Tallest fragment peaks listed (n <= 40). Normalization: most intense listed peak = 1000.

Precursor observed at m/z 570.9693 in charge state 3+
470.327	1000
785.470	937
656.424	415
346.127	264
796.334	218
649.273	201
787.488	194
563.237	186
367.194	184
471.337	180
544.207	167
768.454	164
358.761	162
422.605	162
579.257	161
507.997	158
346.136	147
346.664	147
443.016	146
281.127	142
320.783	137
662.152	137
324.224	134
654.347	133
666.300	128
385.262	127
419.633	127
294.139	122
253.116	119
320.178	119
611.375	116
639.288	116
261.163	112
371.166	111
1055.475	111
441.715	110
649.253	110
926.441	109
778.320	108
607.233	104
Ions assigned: y4 470.327 | y6 656.424 | y7 785.470 | b4 579.257 | b5 666.300 | b7 926.441 | b8 1055.475 | y7-NH3 768.454 | b4-H2O++ 281.127 | b5-NH3 649.273 | b6-NH3 796.334 | b9-NH3++ 563.237 | int PLL 324.224
Peptide: K[+43.0058]MFESFIESVPLLK (confidence 35%); or something else (confidence 65%)

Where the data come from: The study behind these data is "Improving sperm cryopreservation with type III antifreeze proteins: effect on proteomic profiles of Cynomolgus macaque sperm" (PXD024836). Recorded for this sample: organism: Macaca fascicularis; material: sperm. The peptides result from digestion with trypsin. Note that the instrument was timsTOF Pro.